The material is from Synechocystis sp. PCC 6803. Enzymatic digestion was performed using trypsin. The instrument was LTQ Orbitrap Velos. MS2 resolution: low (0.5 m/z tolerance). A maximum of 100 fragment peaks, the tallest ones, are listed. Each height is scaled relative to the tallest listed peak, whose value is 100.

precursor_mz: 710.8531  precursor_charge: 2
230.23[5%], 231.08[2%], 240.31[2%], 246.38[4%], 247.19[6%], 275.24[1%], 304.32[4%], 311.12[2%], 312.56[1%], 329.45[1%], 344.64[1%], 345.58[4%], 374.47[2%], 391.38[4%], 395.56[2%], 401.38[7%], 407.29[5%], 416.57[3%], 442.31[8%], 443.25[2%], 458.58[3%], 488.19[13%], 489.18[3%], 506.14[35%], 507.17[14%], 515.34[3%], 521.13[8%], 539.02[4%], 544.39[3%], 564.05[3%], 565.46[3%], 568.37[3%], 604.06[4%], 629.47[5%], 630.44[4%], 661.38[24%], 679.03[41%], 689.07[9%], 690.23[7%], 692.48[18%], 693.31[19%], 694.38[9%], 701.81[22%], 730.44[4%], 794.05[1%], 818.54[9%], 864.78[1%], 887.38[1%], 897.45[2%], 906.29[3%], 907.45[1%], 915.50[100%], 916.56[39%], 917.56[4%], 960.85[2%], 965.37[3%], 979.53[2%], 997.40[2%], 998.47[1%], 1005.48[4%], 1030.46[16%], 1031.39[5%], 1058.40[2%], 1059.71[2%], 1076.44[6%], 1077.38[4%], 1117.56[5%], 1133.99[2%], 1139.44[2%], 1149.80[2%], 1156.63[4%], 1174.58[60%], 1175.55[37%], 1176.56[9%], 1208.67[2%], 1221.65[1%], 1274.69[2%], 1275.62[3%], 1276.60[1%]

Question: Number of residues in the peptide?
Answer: 14 residues in total.

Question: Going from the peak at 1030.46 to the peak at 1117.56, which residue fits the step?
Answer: They sit 87.10 apart, and that matches serine (S) (residue mass 87.03).

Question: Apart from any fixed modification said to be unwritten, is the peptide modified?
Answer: Yes: oxidation on M2.

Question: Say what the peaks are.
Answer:
515.34 y(5)
818.54 y(8)
915.50 y(9)
1030.46 y(10)
1117.56 y(11)
1174.58 y(12)
661.38 y(13)(2+)
247.19 b(2)
506.14 b(5)
690.23 b(7)
906.29 b(9)
1005.48 b(10)
1076.44 b(11)
1156.63 y(12)-H2O
488.19 b(5)-H2O
701.81 p-H2O(2+)
507.17 b(5) M+1
907.45 b(9) M+1
916.56 y(9) M+1
1031.39 y(10) M+1
1077.38 b(11) M+1

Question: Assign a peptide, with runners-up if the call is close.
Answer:
1. VM[Oxidation]GSDPSTDVAVVK (confidence 0.99)

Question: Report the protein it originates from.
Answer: Putative serine protease HtrA (htrA, P73354), residues 211 to 224.